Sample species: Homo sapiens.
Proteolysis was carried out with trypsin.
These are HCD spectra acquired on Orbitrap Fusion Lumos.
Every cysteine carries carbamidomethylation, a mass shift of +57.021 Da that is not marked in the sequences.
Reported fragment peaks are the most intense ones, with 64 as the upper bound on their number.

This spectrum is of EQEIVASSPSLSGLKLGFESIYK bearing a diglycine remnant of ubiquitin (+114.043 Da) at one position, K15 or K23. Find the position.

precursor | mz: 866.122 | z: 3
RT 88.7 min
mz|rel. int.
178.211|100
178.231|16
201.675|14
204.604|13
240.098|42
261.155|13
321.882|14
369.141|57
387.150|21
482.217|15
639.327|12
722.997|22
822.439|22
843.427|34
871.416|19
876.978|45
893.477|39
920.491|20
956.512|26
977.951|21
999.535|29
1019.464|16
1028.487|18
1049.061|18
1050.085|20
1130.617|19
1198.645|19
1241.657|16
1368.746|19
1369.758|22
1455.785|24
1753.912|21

Checked against y7 at 843.427, y8 at 956.512 and b16 at 1753.912: K15 fits, no fit for K23. Assigned site K15: EQEIVASSPSLSGLK[GG]LGFESIYK.

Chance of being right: 0.99
Ion assignments:
639.327 y5
843.427 y7
956.512 y8
1198.645 y9
1368.746 y11
1455.785 y12
876.978 y15++
920.491 y16++
999.535 y18++
1049.061 y19++
387.150 b3
1028.487 b10
1753.912 b16
240.098 b2-H2O
369.141 b3-H2O
482.217 b4-H2O
1369.758 y11 13C